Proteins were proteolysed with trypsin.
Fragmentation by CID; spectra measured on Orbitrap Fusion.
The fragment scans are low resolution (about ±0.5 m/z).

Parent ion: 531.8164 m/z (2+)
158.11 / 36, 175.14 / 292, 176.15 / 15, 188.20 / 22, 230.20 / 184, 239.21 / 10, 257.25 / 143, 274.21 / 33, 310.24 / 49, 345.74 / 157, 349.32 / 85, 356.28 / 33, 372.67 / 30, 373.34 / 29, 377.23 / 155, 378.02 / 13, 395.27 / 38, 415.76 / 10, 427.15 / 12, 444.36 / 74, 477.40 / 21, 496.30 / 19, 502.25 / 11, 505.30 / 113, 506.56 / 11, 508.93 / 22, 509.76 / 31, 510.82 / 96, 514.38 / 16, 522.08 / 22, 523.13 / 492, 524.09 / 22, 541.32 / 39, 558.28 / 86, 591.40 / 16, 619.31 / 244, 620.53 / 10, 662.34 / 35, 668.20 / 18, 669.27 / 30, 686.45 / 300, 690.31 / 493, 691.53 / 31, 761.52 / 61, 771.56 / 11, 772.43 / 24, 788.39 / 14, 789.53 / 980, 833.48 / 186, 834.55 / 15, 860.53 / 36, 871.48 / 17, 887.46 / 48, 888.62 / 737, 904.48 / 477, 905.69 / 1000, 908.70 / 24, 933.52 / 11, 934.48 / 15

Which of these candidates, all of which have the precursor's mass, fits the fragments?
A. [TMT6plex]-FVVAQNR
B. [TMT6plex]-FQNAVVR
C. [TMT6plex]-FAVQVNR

Answer: B
Matched b and y ion counts: 4 for A, 12 for B and 4 for C.

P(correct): 99%
Annotation: y1-NH3 (158.11), y1 (175.14), y2-NH3 (257.25), y2 (274.21), a1 (349.32), y3-NH3 (356.28), y3 (373.34), b1 (377.23), y4 (444.36), a2 (477.40), b2 (505.30), p-H2O++ (523.13), y5-NH3 (541.32), y5 (558.28), b3 (619.31), a4 (662.34), y6-NH3 (669.27), y6 (686.45), b4 (690.31), a5 (761.52), b5-NH3 (772.43), b5 (789.53), a6 (860.53), b6 (888.62)